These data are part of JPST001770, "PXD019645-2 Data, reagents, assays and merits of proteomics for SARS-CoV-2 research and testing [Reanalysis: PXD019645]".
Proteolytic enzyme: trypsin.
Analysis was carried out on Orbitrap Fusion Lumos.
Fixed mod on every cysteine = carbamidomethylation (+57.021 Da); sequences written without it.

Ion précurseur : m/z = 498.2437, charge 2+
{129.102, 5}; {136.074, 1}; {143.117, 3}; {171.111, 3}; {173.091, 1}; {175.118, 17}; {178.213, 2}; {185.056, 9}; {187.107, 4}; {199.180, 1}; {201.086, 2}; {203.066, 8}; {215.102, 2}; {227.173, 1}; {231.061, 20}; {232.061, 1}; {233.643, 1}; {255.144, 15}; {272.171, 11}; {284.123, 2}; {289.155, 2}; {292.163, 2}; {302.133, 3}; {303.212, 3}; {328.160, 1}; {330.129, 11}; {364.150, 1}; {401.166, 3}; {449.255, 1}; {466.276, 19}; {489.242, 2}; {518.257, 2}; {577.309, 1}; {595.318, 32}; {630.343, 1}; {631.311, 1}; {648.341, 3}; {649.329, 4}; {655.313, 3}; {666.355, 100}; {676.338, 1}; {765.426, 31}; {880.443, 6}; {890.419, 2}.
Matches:
- DDVAEYKR (confidence 99%)
Theoretical neutral mass: 994.4720 Da
Share of listed intensity explained: 82%
Backbone bonds with an ion: 7 of 7
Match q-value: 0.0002
Neutral mass: 994.473 Da
Ions assigned:
- 136.07: imm(Y)
- 143.12: int. VA-CO
- 171.11: int. VA
- 173.09: int. AE-CO
- 175.12: y1
- 187.11: int. DV-CO
- 201.09: int. AE
- 203.07: a2
- 215.10: int. DV
- 231.06: b2
- 289.16: y4-H2O++
- 292.16: int. YK
- 302.13: a3
- 303.21: y2
- 330.13: b3
- 364.15: int. AEY
- 401.17: b4
- 466.28: y3
- 489.24: parent-H2O++
- 577.31: y4-H2O
- 595.32: y4
- 648.34: y5-H2O
- 649.33: y5-NH3
- 666.36: y5
- 765.43: y6
- 880.44: y7